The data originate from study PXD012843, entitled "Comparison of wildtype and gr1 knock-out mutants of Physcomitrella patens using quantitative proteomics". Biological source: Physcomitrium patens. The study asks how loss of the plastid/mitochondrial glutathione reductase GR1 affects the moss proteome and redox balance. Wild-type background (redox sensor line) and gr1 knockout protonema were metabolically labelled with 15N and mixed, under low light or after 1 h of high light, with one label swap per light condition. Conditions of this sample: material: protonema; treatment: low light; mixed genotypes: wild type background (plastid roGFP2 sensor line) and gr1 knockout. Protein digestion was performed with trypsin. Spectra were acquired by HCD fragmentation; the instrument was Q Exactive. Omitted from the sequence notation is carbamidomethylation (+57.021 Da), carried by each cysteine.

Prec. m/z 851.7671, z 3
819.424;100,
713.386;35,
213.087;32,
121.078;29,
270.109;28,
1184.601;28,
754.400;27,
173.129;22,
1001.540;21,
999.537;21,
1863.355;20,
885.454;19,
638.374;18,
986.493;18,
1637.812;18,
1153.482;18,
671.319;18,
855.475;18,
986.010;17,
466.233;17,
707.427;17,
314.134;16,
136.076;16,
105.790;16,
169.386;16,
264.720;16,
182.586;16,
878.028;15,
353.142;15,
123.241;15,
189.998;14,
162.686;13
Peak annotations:
638.374  y6
999.537  y9
1184.601  y11
713.386  y14^2+
1637.812  y16
819.424  y16^2+
986.010  y19^2+
466.233  b5-H2O
270.109  GPD internal
314.134  PDT internal
Match: IGPDTVTTMPDGALNAFVDHGVVAR (fairly confident)
PTMs: none
Explained intensity: 42%
Cleavages seen: 6 of 24
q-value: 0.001
Taxon: Physcomitrium patens
Measured neutral mass: 2552.279 Da